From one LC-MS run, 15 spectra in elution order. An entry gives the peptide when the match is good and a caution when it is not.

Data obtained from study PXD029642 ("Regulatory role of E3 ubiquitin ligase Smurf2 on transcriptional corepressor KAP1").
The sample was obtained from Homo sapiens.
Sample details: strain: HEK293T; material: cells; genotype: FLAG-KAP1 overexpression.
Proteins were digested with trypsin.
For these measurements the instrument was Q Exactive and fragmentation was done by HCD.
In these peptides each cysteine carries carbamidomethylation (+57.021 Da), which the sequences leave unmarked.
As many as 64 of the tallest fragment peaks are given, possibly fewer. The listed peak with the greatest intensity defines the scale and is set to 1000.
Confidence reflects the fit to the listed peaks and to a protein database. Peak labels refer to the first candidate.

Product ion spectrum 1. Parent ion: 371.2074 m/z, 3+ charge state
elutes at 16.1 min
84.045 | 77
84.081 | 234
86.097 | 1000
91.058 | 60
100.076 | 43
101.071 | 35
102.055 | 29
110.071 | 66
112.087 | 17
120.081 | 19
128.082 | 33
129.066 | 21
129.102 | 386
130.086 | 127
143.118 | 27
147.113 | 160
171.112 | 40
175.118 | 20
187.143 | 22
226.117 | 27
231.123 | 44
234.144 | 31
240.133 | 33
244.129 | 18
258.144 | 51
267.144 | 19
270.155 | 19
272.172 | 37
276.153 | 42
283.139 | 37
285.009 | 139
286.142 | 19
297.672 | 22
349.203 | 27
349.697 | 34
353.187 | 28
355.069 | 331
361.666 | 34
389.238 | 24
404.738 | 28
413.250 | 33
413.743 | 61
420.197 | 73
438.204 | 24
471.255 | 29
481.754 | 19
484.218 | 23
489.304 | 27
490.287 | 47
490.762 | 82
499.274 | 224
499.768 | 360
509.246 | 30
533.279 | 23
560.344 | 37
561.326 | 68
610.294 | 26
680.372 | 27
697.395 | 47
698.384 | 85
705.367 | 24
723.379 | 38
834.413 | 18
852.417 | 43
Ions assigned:
- y1, 147.113
- y2, 276.153
- y3, 389.238
- y4, 490.287
- y5, 561.326
- y6, 698.384
- y6^2, 349.697
- y7^2, 413.743
- y8^2, 471.255
- y9^2, 499.768
- b2, 171.112
- b3, 286.142
- b7, 723.379
- y1-18, 129.102
- y1-17, 130.086
- y6-18, 680.372
- y7-18^2, 404.738
- y9-18^2, 490.762
- b5-18, 533.279
- b5-18^2, 267.144
- b7-18, 705.367
- b7-18^2, 353.187
- a2, 143.118
- a3, 258.144
- internal DK, 244.129
- immonium K-17, 84.081
- immonium L/I, 86.097
- immonium H, 110.071
Putative peptide: LGDKHATLQ(deam)K
How sure: 99%
Theoretical neutral mass: 1110.6033 Da | Error: -2.7 ppm

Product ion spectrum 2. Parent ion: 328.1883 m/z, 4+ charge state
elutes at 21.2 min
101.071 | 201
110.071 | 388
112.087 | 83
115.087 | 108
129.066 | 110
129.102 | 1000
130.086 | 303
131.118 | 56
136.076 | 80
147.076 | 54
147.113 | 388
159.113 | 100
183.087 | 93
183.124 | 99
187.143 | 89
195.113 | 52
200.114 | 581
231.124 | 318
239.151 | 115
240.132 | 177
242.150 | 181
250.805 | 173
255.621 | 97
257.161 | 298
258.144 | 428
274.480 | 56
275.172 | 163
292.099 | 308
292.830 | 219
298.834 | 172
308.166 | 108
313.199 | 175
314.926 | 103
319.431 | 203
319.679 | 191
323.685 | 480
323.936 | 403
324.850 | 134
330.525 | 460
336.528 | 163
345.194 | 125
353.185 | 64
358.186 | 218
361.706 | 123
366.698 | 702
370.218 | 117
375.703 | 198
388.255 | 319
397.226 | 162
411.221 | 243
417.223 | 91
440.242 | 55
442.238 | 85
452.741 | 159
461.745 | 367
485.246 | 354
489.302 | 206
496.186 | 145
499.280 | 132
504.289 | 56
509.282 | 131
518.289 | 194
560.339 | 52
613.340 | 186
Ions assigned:
- y1, 147.113
- y2, 275.172
- y3, 388.255
- y4, 489.302
- y5, 560.339
- b1, 200.114
- b2, 313.199
- b3, 370.218
- b4, 485.246
- b5, 613.340
- b6^2, 375.703
- b6^3, 250.805
- b7^2, 411.221
- b7^3, 274.480
- b8^2, 461.745
- b8^3, 308.166
- b9^2, 518.289
- y1-18, 129.102
- y1-17, 130.086
- y2-18, 257.161
- y2-17, 258.144
- b6-18^2, 366.698
- b8-18^2, 452.741
- b9-18^2, 509.282
- precursor-18^4, 323.685
- internal LQ, 242.150
- immonium Q, 101.071
- immonium H, 110.071
- immonium R-17, 112.087
- precursor-18^4 isotope, 323.936
Putative peptide: (carb)-RLGDKHATLQK
How sure: 85%
Theoretical neutral mass: 1308.7262 Da | Error: -1.6 ppm

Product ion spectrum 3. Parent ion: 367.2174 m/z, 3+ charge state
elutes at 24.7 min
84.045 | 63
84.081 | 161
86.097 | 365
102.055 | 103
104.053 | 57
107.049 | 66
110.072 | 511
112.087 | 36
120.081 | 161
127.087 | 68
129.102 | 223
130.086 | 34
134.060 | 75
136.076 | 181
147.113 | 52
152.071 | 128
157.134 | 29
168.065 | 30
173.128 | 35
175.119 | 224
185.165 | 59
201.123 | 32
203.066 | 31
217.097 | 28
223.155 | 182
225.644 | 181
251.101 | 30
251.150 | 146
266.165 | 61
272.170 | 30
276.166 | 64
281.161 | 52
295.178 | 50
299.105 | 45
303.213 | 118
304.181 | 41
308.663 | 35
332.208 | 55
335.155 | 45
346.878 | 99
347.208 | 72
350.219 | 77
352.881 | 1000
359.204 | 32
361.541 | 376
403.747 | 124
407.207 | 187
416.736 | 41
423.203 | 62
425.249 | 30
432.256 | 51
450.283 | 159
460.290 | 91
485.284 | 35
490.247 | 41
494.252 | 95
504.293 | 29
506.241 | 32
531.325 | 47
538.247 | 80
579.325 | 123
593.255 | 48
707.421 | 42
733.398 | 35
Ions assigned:
- y1, 175.119
- y2, 303.213
- y3, 450.283
- y3^2, 225.644
- y4, 579.325
- y6^2, 425.249
- b2, 251.150
- b3, 350.219
- y4-18^2, 281.161
- y5-17, 733.398
- y6-17^2, 416.736
- b3-18, 332.208
- b4-17, 504.293
- a2, 223.155
- precursor-17^3, 361.541
- immonium E-18, 84.045
- immonium K-17, 84.081
- immonium L/I, 86.097
- immonium E, 102.055
- immonium H, 110.072
- immonium R-17, 112.087
- immonium F, 120.081
Putative peptide: HIVK(carb)EFKR
How sure: 90%
Theoretical neutral mass: 1098.6298 Da | Error: +0.5 ppm

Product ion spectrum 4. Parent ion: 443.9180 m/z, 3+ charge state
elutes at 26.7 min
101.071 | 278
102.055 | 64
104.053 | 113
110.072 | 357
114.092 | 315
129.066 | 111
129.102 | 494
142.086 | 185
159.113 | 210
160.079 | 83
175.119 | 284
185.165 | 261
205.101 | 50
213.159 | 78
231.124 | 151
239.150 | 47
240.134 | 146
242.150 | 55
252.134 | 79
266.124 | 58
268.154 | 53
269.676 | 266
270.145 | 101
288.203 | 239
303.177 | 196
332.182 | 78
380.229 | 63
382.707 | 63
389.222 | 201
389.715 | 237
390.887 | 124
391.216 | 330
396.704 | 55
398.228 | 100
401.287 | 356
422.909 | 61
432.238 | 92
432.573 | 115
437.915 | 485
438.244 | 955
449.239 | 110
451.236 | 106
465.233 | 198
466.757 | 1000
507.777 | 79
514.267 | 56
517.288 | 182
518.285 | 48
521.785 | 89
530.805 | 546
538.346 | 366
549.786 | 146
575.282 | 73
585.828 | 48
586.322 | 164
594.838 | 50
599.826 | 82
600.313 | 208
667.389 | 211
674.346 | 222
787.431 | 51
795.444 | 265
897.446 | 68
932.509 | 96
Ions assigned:
- y1, 175.119
- y2, 288.203
- y3, 401.287
- y4, 538.346
- y4^2, 269.676
- y5, 667.389
- y6, 795.444
- y6^2, 398.228
- y7, 932.509
- y7^2, 466.757
- y8^2, 530.805
- y9^2, 594.838
- b1, 142.086
- b2, 270.145
- b4^2, 268.154
- b5^2, 332.182
- b6^2, 396.704
- b7^2, 465.233
- y6-18^2, 389.222
- y6-17^2, 389.715
- y9-18^2, 585.828
- y9-17^2, 586.322
- b2-18, 252.134
- b3-18, 380.229
- b4-18, 517.288
- a1, 114.092
- a2, 242.150
- precursor-18^3, 437.915
- precursor-17^3, 438.244
- internal HQ, 266.124
- immonium Q, 101.071
- immonium E, 102.055
- immonium H, 110.072
Putative peptide: (fo)-IQKHQEHILR
How sure: 70%

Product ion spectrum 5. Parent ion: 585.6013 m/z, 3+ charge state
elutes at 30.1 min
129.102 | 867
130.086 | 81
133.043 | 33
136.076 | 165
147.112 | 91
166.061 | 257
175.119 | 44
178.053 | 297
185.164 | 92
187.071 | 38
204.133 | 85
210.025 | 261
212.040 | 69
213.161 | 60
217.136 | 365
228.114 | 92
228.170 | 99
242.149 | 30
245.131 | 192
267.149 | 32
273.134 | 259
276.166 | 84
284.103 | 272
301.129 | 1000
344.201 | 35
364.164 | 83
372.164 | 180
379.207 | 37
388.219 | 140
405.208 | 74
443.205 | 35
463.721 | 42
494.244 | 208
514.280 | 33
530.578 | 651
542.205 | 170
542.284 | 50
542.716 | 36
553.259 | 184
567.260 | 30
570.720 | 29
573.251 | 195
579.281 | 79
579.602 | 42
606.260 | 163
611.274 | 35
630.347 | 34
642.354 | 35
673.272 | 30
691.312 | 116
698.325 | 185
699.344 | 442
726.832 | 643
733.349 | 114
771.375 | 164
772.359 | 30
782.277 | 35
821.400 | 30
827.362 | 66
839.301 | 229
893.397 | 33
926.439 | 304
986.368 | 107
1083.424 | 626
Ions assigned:
- y1, 147.112
- y2, 204.133
- y3, 364.164
- y6, 782.277
- y7, 839.301
- y8, 986.368
- y9, 1083.424
- y10^2, 606.260
- y12^2, 691.312
- y13^2, 726.832
- y14^3, 530.578
- b2, 301.129
- b3, 372.164
- b4, 443.205
- y1-18, 129.102
- y1-17, 130.086
- a2, 273.134
- internal AAV, 242.149
- internal HAAV, 379.207
- immonium C(cam), 133.043
- immonium Y, 136.076
Putative peptide: YHAAVKPFGCEECGK at M+2
How sure: 99%
Theoretical neutral mass: 1751.7760 Da

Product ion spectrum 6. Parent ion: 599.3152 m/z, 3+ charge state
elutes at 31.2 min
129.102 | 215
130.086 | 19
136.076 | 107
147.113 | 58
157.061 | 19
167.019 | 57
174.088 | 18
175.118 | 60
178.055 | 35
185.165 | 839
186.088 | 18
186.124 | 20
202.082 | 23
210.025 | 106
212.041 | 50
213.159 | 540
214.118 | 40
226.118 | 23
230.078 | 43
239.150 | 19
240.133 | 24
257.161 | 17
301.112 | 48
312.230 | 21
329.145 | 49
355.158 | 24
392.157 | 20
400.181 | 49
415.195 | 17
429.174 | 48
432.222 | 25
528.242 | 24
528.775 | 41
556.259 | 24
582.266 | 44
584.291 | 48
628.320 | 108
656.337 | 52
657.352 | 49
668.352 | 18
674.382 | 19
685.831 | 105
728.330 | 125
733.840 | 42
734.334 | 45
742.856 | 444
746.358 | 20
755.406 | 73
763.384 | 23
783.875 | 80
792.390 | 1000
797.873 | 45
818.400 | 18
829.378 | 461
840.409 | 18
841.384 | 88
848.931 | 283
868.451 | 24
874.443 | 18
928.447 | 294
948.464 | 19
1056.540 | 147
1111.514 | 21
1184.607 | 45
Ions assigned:
- y1, 175.118
- y3, 432.222
- y6, 728.330
- y7, 829.378
- y7^2, 415.195
- y8, 928.447
- y9, 1056.540
- y9^2, 528.775
- y10, 1184.607
- y11^2, 628.320
- y12^2, 685.831
- y13^2, 742.856
- y14^2, 792.390
- y15^2, 848.931
- b2, 213.159
- b3, 312.230
- y10-17^2, 584.291
- y14-17^2, 783.875
- a2, 185.165
- internal GQ, 186.088
- internal VN-28, 186.124
- internal ND-28, 202.082
- internal VN, 214.118
- internal ND, 230.078
- internal QK, 257.161
- internal NDA, 301.112
- internal VND, 329.145
- internal VNDA, 400.181
- internal NDAQ, 429.174
Putative peptide: VLVNDAQKVTE(-h2o)GQQER
How sure: 55%
Next best: VLVNDAQKVTEGQQE(-h2o)R - 20%
Positional isomers that this scan does not fully resolve.

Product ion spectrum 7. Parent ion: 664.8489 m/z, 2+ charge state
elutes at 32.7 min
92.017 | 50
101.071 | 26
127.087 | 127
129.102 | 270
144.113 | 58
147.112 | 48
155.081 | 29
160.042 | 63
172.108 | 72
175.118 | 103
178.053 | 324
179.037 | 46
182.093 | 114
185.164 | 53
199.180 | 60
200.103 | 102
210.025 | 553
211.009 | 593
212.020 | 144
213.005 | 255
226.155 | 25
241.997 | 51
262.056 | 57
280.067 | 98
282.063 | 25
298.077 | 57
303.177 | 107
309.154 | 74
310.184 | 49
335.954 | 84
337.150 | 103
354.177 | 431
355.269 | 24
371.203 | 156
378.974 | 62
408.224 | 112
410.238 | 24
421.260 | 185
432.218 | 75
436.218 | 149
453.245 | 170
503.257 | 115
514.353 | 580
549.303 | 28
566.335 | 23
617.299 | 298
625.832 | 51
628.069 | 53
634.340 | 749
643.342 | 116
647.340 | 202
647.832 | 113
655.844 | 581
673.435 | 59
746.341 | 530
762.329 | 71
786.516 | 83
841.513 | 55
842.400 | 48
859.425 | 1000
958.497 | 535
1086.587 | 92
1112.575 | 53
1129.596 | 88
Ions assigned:
- y1, 175.118
- y3, 303.177
- y4, 432.218
- y5, 503.257
- y6, 617.299
- y6^2, 309.154
- y7, 746.341
- y8, 859.425
- y9, 958.497
- y10, 1129.596
- b2, 200.103
- b3, 371.203
- y8-17, 842.400
- y10-17, 1112.575
- b2-18, 182.093
- b3-17, 354.177
- b4-17, 453.245
- a1, 101.071
- a2, 172.108
- precursor-18^2, 655.844
Putative peptide: QAK(carb)VLENAEGAR
How sure: 90%
Theoretical neutral mass: 1327.6844 Da | Error: -0.9 ppm

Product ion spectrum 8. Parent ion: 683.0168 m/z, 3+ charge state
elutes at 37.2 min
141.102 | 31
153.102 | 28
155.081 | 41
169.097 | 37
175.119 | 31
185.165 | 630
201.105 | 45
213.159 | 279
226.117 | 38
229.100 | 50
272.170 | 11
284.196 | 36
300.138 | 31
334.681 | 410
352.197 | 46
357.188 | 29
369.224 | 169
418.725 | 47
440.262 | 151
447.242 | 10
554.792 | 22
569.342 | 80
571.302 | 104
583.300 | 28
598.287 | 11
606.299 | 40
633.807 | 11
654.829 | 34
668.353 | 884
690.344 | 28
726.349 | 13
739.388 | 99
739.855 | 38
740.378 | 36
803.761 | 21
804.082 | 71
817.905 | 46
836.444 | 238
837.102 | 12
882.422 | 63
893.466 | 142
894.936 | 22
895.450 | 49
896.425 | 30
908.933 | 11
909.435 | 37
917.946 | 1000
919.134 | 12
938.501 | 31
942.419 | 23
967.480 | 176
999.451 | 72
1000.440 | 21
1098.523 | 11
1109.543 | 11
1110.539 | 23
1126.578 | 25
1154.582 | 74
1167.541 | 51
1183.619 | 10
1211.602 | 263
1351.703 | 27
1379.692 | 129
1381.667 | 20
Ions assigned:
- y1, 175.119
- y2, 272.170
- y3, 369.224
- y4, 440.262
- y5, 571.302
- y6, 668.353
- y6^2, 334.681
- y7, 739.388
- y8, 836.444
- y8^2, 418.725
- y9, 893.466
- y11, 1109.543
- y15^2, 739.855
- y16^2, 817.905
- y17^2, 882.422
- y18^2, 917.946
- y19^2, 967.480
- b2, 213.159
- b3, 284.196
- b5, 569.342
- b9, 938.501
- b11, 1154.582
- b12, 1211.602
- b12^2, 606.299
- b13^2, 654.829
- b14, 1379.692
- b14^2, 690.344
- y3-17, 352.197
- y18-18^2, 908.933
- y18-17^2, 909.435
- a2, 185.165
- a11, 1126.578
- a14, 1351.703
- internal PA-28, 141.102
- internal PG, 155.081
- internal PA, 169.097
- internal PM-28, 201.105
- internal GPA, 226.117
- internal PM, 229.100
- internal APM, 300.138
- internal AER, 357.188
Putative peptide: IVAERPGTNS(fo)TGPAPMAPPR
How sure: 50%
Next best: IVAERPGTNST(fo)GPAPMAPPR - 40%
Positional isomers that this scan does not fully resolve.

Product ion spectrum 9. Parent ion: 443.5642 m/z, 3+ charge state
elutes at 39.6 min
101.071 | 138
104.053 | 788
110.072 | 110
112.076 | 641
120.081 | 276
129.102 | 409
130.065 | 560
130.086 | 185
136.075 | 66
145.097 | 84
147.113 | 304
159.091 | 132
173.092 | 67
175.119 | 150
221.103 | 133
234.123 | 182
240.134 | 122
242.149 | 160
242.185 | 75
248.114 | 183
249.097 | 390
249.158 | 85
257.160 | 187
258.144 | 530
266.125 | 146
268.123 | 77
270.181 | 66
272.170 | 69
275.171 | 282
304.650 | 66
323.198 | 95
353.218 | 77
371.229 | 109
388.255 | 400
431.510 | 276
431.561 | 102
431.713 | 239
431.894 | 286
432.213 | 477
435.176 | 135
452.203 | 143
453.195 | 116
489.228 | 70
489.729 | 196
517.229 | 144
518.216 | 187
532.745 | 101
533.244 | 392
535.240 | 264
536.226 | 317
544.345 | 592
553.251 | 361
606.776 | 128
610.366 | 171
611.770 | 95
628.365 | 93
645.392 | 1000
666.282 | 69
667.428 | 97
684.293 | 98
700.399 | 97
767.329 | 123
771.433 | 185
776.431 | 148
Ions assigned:
- y1, 147.113
- y2, 275.171
- y3, 388.255
- y4, 544.345
- y5, 645.392
- y5^2, 323.198
- y6, 776.431
- b2, 266.125
- b3, 452.203
- b4, 553.251
- b5, 684.293
- y1-18, 129.102
- y1-17, 130.086
- y2-18, 257.160
- y2-17, 258.144
- y3-17, 371.229
- y5-17, 628.365
- b2-18, 248.114
- b2-17, 249.097
- b3-17, 435.176
- b4-18, 535.240
- b4-17, 536.226
- b4-18^2, 268.123
- b5-18, 666.282
- b6-18, 767.329
- a1, 101.071
- internal IQ, 242.149
- internal K(fo)I-28, 242.185
- internal K(fo)I, 270.181
- immonium M, 104.053
- immonium H, 110.072
- immonium W, 159.091
Putative peptide: QHWTMTK(fo)IQK
How sure: 90%
Theoretical neutral mass: 1327.6707 Da | Error: +0.1 ppm

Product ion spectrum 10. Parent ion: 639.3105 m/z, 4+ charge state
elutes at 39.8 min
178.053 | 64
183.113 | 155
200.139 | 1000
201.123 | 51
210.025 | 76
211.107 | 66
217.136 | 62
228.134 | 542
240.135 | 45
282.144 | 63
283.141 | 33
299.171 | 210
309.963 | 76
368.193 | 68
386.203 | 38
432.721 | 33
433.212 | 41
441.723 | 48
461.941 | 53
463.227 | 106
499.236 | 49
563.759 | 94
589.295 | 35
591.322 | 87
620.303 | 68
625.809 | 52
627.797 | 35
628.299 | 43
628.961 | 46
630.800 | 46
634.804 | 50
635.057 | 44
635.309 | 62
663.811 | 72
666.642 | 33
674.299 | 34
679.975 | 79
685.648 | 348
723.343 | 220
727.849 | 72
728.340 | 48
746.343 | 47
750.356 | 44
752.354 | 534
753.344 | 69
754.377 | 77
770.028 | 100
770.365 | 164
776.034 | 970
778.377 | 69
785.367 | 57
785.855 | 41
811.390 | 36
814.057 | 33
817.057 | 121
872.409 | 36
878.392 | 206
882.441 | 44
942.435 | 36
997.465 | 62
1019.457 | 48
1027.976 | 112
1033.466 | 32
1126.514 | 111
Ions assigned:
- y4, 463.227
- y5, 591.322
- y6, 754.377
- y7, 882.441
- y7^2, 441.723
- y8, 997.465
- y8^2, 499.236
- y9, 1126.514
- y9^2, 563.759
- y10^2, 620.303
- y11^2, 663.811
- y12^2, 727.849
- y13^2, 785.367
- y15^2, 878.392
- y16^2, 942.435
- y17^3, 666.642
- y18^2, 1027.976
- y18^3, 685.648
- y19^3, 723.343
- y20^3, 752.354
- y21^3, 776.034
- b2, 228.134
- b3, 299.171
- b4, 386.203
- y7-18^2, 432.721
- y7-17^2, 433.212
- y18-17^2, 1019.457
- b2-17, 211.107
- b3-17, 282.144
- b4-18, 368.193
- b15-17^2, 770.365
- a2, 200.139
- precursor-17^4, 634.804
- internal SI-18, 183.113
- internal SI, 201.123
- precursor-17^4 isotope, 635.057
- precursor-17^4 2nd isotope, 635.309
Putative peptide: NLASIGNKGEDQSIEDQYKNSSR at M+1
How sure: 99%
Theoretical neutral mass: 2552.2103 Da

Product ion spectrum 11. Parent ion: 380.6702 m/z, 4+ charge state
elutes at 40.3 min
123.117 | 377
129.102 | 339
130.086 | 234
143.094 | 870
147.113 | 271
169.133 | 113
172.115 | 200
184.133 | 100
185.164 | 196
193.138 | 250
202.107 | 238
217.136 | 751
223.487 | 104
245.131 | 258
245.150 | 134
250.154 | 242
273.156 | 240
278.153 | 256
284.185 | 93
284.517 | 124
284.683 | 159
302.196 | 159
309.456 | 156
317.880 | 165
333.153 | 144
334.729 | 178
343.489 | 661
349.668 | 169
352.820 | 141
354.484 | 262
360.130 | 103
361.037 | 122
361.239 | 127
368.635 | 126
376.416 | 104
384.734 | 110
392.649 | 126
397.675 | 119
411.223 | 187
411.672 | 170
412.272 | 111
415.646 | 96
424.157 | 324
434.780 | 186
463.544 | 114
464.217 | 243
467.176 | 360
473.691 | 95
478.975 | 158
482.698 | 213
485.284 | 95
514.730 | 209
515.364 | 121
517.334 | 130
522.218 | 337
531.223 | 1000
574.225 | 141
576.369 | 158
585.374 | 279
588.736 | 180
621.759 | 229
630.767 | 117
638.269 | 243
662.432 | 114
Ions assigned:
- y1, 147.113
- y2, 278.153
- y4, 464.217
- y6^2, 349.668
- y8^2, 482.698
- y9^2, 531.223
- y9^3, 354.484
- y10^2, 588.736
- y11^2, 638.269
- y12^3, 463.544
- b2, 245.131
- b11^2, 621.759
- y1-18, 129.102
- y1-17, 130.086
- y7-18^2, 424.157
- y8-18^2, 473.691
- y9-18^2, 522.218
- a2, 217.136
- precursor-17^4, 376.416
- internal VDPV, 411.223
Putative peptide: MIVDPVEPHGEMK with a calcium ion in place of two protons (+37.947 Da); the site is not settled
How sure: 90%

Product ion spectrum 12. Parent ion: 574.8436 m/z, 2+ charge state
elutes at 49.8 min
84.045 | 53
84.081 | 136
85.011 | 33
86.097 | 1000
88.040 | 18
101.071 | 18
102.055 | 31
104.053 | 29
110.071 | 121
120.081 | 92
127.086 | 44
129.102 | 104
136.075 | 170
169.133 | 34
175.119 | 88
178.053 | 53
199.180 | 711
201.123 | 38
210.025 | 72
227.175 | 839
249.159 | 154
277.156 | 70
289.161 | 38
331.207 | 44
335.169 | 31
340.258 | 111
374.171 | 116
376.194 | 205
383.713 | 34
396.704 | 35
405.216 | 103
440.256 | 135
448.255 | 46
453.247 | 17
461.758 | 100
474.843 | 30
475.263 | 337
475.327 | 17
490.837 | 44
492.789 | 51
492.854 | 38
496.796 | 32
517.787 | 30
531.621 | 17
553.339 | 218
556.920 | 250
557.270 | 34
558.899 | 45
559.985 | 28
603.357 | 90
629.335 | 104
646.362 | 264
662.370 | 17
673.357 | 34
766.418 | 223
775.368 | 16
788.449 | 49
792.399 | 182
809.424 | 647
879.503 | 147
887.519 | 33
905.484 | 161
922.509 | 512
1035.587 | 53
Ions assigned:
- y1, 175.119
- y2, 289.161
- y3, 376.194
- y4, 475.263
- y5, 646.362
- y6, 809.424
- y6^2, 405.216
- y7, 922.509
- y7^2, 461.758
- y8, 1035.587
- b2, 227.175
- b3, 340.258
- y5-17, 629.335
- y6-17, 792.399
- y6-17^2, 396.704
- y7-17, 905.484
- y7-17^2, 453.247
- a2, 199.180
- internal IY-28, 249.159
- internal IY, 277.156
- internal YK(carb), 335.169
- internal IYK(carb), 448.255
- immonium L/I, 86.097
- immonium Y, 136.075
Putative peptide: LLIYK(carb)VSNR
How sure: 90%
Theoretical neutral mass: 1147.6713 Da | Error: +1.1 ppm

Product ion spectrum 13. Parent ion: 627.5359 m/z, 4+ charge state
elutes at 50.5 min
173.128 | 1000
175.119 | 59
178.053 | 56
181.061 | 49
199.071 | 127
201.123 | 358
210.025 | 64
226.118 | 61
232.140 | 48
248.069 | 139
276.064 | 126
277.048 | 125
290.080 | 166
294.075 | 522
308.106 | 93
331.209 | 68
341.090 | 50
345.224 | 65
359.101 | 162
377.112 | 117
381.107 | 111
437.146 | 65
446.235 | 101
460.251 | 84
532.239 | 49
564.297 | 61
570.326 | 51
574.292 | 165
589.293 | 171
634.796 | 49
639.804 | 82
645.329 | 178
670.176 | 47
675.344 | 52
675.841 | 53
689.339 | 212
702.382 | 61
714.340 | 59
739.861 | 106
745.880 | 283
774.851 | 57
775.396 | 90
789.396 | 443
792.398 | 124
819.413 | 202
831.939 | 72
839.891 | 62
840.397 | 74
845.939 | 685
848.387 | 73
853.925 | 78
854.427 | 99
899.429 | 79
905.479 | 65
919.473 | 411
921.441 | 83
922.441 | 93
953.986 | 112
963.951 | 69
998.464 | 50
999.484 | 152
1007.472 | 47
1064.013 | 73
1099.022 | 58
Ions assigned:
- y2, 294.075
- y3, 381.107
- y5, 670.176
- b2, 201.123
- b10^2, 634.796
- b12^2, 739.861
- b13^2, 789.396
- b14^2, 845.939
- b14^3, 564.297
- b15^2, 919.473
- b16^2, 999.484
- b17^2, 1064.013
- y2-18, 276.064
- b18-17^2, 1099.022
- a2, 173.128
- internal SC, 248.069
- internal CE, 290.080
- internal FC, 308.106
- internal CES-18, 359.101
- internal CES, 377.112
- internal FCE, 437.146
Putative peptide: TVYCNVHKHEPLVLFCESCD
How sure: 90%
Theoretical neutral mass: 2506.1079 Da | Error: +2.6 ppm

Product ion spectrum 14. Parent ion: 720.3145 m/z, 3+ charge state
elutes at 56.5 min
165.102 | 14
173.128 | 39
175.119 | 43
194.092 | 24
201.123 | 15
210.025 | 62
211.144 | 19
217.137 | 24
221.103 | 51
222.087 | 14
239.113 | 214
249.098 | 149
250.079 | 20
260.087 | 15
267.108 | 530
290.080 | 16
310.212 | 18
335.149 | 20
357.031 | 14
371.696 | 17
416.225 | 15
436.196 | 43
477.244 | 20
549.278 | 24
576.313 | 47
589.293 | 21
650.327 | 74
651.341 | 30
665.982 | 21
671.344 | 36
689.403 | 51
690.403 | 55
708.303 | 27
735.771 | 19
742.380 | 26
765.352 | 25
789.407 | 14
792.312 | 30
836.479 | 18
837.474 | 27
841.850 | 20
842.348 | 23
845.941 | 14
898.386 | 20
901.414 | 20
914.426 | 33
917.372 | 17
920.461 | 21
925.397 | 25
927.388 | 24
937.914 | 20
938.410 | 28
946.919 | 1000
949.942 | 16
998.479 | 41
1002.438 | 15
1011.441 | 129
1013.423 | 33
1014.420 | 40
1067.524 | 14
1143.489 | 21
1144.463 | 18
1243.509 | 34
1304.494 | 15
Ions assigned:
- y1, 175.119
- y2, 335.149
- y3, 436.196
- y4, 549.278
- y5, 650.327
- y6, 765.352
- y7, 925.397
- y11^2, 735.771
- y12^2, 792.312
- y13^2, 841.850
- y14^2, 898.386
- y15^2, 946.919
- y16^2, 1011.441
- b2, 267.108
- b4, 477.244
- b5, 576.313
- b6, 689.403
- y15-18^2, 937.914
- y15-17^2, 938.410
- y16-18^2, 1002.438
- b2-18, 249.098
- a2, 239.113
- internal PL, 211.144
- internal PLV, 310.212
- y13^2 isotope, 842.348
Putative peptide: HEPLVLFCESCDTLTCR with a sodium ion in place of a proton (+21.982 Da) (unlocalised)
How sure: 90%

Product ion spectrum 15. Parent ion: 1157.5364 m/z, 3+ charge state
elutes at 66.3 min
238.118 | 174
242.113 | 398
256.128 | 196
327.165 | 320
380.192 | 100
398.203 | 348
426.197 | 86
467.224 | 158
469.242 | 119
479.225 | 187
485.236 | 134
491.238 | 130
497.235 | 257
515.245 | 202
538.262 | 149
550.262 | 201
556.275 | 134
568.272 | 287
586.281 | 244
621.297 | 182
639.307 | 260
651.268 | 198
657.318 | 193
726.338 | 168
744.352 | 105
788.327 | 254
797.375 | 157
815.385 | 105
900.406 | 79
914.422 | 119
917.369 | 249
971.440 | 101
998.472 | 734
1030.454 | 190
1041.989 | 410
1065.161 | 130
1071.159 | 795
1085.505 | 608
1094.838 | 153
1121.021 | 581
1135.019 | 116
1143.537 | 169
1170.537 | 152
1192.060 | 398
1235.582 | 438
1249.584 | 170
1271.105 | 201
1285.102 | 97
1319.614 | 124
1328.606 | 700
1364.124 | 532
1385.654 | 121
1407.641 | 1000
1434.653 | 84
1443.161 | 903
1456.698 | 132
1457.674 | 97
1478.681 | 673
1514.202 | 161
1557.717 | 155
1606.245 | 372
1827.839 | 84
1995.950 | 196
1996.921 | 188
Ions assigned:
- y4, 491.238
- y5, 651.268
- y6, 788.327
- y7, 917.369
- y8, 1030.454
- y9, 1143.537
- y11, 1385.654
- y12, 1456.698
- y17, 1827.839
- y17^2, 914.422
- y19, 1995.950
- y19^2, 998.472
- y20^2, 1041.989
- y21^2, 1085.505
- y22^2, 1121.021
- y24^2, 1192.060
- y25^2, 1235.582
- y26^2, 1271.105
- y27^2, 1328.606
- y28^2, 1364.124
- y29^2, 1407.641
- y30^2, 1443.161
- y31^2, 1478.681
- y32^2, 1514.202
- y33^2, 1557.717
- y34^2, 1606.245
- y34^3, 1071.159
- y35^3, 1094.838
- b6, 515.245
- b7, 586.281
- b8, 657.318
- b9, 744.352
- b10, 815.385
- y27-18^2, 1319.614
- y30-17^2, 1434.653
- b3-18, 242.113
- b5-18, 426.197
- b6-18, 497.235
- b7-18, 568.272
- b8-18, 639.307
- b9-18, 726.338
- b10-18, 797.375
- internal APS-18, 238.118
- internal APS, 256.128
- internal APSA, 327.165
- internal LEH, 380.192
- internal PSAAA, 398.203
- internal PSAAAS, 485.236
Putative peptide: STAPSAAASAS(fo)ASAAASSPAGGGAEALELLEHCGVCR
How sure: 65%
Next best: STAPSAAASASAS(fo)AAASSPAGGGAEALELLEHCGVCR - 25%
Positional isomers that this scan does not fully resolve.